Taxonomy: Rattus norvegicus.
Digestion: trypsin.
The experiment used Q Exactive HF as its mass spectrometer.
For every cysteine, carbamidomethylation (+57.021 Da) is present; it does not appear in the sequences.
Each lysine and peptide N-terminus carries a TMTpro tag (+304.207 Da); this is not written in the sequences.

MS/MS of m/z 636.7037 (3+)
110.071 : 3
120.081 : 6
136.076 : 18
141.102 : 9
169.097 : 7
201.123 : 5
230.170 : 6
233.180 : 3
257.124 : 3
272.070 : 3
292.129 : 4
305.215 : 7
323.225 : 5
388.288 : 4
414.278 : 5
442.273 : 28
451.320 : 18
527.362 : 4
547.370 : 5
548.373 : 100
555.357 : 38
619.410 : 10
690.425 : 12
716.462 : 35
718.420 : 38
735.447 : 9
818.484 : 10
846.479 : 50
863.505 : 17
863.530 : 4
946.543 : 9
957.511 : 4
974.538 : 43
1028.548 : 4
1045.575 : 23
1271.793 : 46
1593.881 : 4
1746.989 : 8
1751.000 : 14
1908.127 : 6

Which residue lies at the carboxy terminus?
Lysine, i.e. K.

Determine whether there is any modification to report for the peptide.
No.

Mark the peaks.
451.320 [y1 +K]; 548.373 [y2 +P]; 619.410 [y3 +A]; 716.462 [y4 +P]; 863.530 [y5 +F]; 442.273 [b1 +H]; 555.357 [b2 +L]; 718.420 [b3 +Y]; 846.479 [b4 +Q]; 974.538 [b5 +Q]; 1045.575 [b6 +A]; 957.511 [b5-NH3]; 1028.548 [b6-NH3]; 414.278 [a1]; 527.362 [a2]; 690.425 [a3]; 818.484 [a4]; 946.543 [a5]; 141.102 [internal-PA-CO]; 169.097 [internal-PA]; 257.124 [internal-QQ]; 292.129 [internal-YQ]; 110.071 [immonium H]; 120.081 [immonium F]; 136.076 [immonium Y]; 305.215 [cleaved tag]

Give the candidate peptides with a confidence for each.
1. HLYQQAFPAPK (prob. 0.99)

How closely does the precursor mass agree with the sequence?
Error in ppm: -1.1 (calculated m/z 636.7044).